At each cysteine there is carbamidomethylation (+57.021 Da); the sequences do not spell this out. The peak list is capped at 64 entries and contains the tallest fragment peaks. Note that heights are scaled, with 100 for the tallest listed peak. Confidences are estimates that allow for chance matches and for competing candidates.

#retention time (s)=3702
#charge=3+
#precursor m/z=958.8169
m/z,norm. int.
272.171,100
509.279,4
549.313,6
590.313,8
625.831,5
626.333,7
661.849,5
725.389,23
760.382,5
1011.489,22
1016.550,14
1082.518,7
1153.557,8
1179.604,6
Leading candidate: AVAVHAPADLAYAASEALAAGNDPAGLDPR
Confidence in the match: 0.90
Modifications: none | Calculated monoisotopic mass: 2873.4308 Da | Precursor error: -0.7 ppm | Bonds covered: 9 of 29 | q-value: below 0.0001 | Source protein: Phosphatidylglycerophosphate synthase (CCNA_01217, A0A0H3C8X4) | Taxon: Caulobacter vibrioides | Residues the ladder does not order: A1-A6, P7-A11, A14-L18, G21-D23, P24-D28, P29-R30
Peak annotations: 272.171 = y2, 549.313 = b6, 590.313 = b12(2+), 625.831 = b13(2+), 626.333 = b13(2+) iso1, 725.389 = y7, 760.382 = b16-H2O(2+), 1011.489 = y10, 1016.550 = b11, 1082.518 = y11, 1153.557 = y12, 1179.604 = b12

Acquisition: Species sampled: Caulobacter vibrioides. The sample: strain: NA1000 derivative; material: cells; extract: anti-FLAG co-immunoprecipitation after formaldehyde crosslinking. Digestion protease: trypsin. Which instrument and fragmentation? Q Exactive Plus and HCD.